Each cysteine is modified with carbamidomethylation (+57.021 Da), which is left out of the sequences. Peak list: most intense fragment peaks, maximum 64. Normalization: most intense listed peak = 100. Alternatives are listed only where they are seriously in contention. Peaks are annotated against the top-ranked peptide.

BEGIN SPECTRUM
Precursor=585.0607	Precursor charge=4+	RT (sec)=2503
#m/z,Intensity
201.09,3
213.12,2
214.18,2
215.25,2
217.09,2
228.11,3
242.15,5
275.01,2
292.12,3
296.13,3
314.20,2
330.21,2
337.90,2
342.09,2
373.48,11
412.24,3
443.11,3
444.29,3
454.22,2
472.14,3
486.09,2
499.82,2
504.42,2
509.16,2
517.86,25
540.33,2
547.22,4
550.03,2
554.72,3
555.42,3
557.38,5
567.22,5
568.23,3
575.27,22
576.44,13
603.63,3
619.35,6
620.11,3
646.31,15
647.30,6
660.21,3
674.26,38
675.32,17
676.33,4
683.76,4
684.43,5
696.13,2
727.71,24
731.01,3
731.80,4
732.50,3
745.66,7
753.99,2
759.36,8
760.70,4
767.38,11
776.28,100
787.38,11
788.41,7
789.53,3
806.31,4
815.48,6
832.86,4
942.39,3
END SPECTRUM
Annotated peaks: y6^2+ (373.48), y10^2+ (619.35), y11^2+ (683.76), y13^2+ (776.28), y13^3+ (517.86), b4 (412.24), b5 (575.27), b6 (674.26), b7 (787.38), a2 (242.15), a6 (646.31), y12^2+ or y19^3+ (727.71), b6 iso1 (675.32), b7 iso1 (788.41)
Peptide call: RLAAYVIPSEETFDTAELRR
Posterior probability: 99%
Modifications: none
Monoisotopic mass: 2336.2125 Da
Mass error: +0.5 ppm
Matched intensity: 62%
Bonds covered: 7 of 19
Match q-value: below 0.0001
Protein match: Dimodular nonribosomal peptide synthase (dhbF, P45745)
Position in protein: 1970-1989
Precursor neutral mass: 2336.214 Da

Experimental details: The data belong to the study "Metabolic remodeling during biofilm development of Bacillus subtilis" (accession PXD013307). Taxonomy: Bacillus subtilis subsp. subtilis NCIB 3610 = ATCC 6051 = DSM 10. Conditions of this sample: strain: NCIB 3610; material: pellicle biofilm cells; time: 28 h. The digest was prepared with trypsin. Fragmentation method: HCD. Fragment tolerance: 0.5 m/z.